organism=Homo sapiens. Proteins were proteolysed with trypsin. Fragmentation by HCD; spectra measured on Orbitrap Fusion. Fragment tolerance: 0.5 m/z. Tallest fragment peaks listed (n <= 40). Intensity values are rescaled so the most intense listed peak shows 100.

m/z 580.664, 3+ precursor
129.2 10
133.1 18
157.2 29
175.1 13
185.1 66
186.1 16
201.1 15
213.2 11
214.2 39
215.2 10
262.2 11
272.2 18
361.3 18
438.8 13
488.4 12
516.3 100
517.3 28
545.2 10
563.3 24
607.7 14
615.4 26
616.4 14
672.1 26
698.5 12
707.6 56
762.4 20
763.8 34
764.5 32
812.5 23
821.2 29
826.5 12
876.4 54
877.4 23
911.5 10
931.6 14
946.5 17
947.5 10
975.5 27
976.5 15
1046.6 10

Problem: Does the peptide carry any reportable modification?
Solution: Nope.

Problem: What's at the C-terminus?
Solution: Arginine (R)

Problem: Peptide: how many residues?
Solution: Length: 15 residues.

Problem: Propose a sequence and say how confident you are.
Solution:
  VNLAELEKEVGNLRR [very high]

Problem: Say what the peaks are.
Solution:
m/z 157.2: y1-H2O
m/z 175.1: y1
m/z 214.2: b2
m/z 563.3: b10 2+
m/z 607.7: y10 2+
m/z 615.4: y5
m/z 616.4: y5 isotope
m/z 672.1: y11 2+
m/z 698.5: y12-H2O 2+
m/z 707.6: y12 2+
m/z 763.8: y13 2+
m/z 821.2: y14 2+

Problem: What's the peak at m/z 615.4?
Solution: The ion y5 gives the peak at m/z 615.4; it corresponds to the last 5 residues (GNLRR), charge 1+.